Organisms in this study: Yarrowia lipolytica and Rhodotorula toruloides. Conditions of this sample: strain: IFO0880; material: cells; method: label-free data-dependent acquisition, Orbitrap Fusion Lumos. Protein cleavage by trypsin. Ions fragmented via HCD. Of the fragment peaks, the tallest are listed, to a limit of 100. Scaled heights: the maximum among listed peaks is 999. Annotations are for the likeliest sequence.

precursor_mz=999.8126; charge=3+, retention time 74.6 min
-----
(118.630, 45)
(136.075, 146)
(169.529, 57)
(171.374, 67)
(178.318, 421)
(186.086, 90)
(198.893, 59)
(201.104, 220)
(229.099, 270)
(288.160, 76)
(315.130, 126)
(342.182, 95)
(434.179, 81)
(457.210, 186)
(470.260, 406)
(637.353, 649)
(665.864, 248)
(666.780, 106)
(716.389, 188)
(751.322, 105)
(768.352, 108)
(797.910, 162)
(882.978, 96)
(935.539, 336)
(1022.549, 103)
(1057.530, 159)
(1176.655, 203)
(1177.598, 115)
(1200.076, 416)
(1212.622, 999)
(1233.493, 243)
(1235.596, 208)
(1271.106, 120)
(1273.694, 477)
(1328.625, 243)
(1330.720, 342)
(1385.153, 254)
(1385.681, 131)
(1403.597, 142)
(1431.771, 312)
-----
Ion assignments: 136.08 (Y immonium), 201.10 (a2), 229.10 (b2), 315.13 (internal DAAG), 342.18 (b3), 457.21 (b4), 637.35 (y13(2+)), 665.86 (y14(2+)), 716.39 (y15(2+)), 797.91 (y16(2+)), 882.98 (y18(2+)), 935.54 (y9), 1057.53 (y21(2+)), 1176.66 (y12), 1200.08 (y23(2+)), 1233.49 (b11), 1235.60 (y24(2+)), 1271.11 (y25(2+)), 1273.69 (y13), 1328.63 (y26(2+)), 1330.72 (y14), 1385.15 (y27(2+)), 1403.60 (b13), 1431.77 (y15)
Hits:
1. PMLDAAGC[+125.0477]AYDVAYTGPPGSPTHAVALAR [90%]
Modified residues: N-ethylmaleimide on C8; Calculated monoisotopic mass: 2996.4161 Da; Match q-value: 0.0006; Observed mass: 2996.416 Da; Order not shown by the fragments: P1-M2, G7-C8, A9-D11, V12-A13, P18-S20, P21-R29